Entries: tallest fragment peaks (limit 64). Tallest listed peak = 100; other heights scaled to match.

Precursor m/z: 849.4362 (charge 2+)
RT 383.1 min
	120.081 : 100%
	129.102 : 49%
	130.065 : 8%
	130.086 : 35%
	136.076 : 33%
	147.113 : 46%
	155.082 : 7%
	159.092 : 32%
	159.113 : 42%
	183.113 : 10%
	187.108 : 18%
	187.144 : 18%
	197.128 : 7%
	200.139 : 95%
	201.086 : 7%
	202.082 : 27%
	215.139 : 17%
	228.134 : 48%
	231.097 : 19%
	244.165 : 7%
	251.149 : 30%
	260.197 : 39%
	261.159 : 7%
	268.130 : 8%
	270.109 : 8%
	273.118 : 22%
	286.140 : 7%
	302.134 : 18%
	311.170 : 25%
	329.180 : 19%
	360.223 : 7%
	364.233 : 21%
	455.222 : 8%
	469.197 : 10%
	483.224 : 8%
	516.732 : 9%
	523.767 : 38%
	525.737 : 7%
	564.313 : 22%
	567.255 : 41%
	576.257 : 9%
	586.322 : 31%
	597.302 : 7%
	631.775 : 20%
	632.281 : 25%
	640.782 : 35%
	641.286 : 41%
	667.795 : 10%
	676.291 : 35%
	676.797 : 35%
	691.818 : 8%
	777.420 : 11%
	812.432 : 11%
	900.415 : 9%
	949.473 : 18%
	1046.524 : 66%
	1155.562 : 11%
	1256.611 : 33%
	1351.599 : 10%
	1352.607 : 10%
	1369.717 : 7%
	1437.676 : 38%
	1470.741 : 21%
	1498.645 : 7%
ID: NITLTDDIFGGKFEK, 0.90
Mods: none
Elemental formula: C77H120N18O25
Intensity explained: 33%
Protein match: Lipoxygenase domain-containing protein (TRIADDRAFT_63720, B3RR87)
Position in protein: 38-52
Measured neutral mass: 1696.858 Da
Residues whose order the peaks leave open: N1-I2, D6-I8, F9-E14
Explained peaks: {"immonium F": 120.081, "y1-H2O": 129.102, "y1-NH3": 130.086, "y1": 147.113, "a2": 200.139, "b2": 228.134, "b3-H2O": 311.170, "b3": 329.180, "y7": 812.432, "y10": 1155.562, "y11": 1256.611, "y13": 1470.741}

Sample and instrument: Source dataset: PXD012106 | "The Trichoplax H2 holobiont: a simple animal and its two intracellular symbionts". Derived from Trichoplax sp. H2. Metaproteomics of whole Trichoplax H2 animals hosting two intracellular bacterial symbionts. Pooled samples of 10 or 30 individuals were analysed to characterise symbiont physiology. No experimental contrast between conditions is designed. Conditions of this sample: material: whole animals. Proteins were cut into peptides with trypsin. Fragmentation was carried out by HCD, with Q Exactive as the instrument.